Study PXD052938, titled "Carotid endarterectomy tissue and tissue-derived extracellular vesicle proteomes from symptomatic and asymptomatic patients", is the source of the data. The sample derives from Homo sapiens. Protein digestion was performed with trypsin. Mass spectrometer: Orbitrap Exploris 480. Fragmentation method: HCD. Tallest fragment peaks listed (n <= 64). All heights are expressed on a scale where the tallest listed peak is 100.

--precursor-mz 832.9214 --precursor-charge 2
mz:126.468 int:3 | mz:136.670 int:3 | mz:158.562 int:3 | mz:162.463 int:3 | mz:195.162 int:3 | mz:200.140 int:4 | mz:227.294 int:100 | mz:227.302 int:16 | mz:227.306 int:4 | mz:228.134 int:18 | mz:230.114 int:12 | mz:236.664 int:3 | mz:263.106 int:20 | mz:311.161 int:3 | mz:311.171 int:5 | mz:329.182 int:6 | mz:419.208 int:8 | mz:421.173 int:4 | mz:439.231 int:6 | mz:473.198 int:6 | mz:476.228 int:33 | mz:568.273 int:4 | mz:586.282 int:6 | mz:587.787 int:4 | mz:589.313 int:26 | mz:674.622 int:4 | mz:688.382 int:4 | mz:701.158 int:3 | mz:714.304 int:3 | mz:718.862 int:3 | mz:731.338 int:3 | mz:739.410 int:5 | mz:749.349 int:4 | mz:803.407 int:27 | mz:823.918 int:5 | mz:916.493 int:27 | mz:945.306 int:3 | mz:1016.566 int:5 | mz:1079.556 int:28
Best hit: INTQEYLDVLGRPM[+15.9949]
ID confidence: almost certain
Other possibilities: none close
PTMs: oxidation on M14
Molecular formula: C72H117N19O24S
Error: +2.6 ppm
Matched intensity: 61%
Bonds covered: 10 of 13
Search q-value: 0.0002
Order taken from the database: I1-N2, Q4-E5, P13-M14
Assignments: 200.140 -> a2, 228.134 -> b2, 230.114 -> internal TQ, 263.106 -> y2, 311.171 -> b3-H2O, 329.182 -> b3, 419.208 -> y3, 421.173 -> internal QEY, 439.231 -> b4-H2O, 473.198 -> internal NTQE, 476.228 -> y4, 568.273 -> b5-H2O, 586.282 -> b5, 589.313 -> y5, 688.382 -> y6, 731.338 -> b6-H2O, 739.410 -> y7-CH4SO, 749.349 -> b6, 803.407 -> y7, 823.918 -> parent-H2O 2+, 916.493 -> y8, 1079.556 -> y9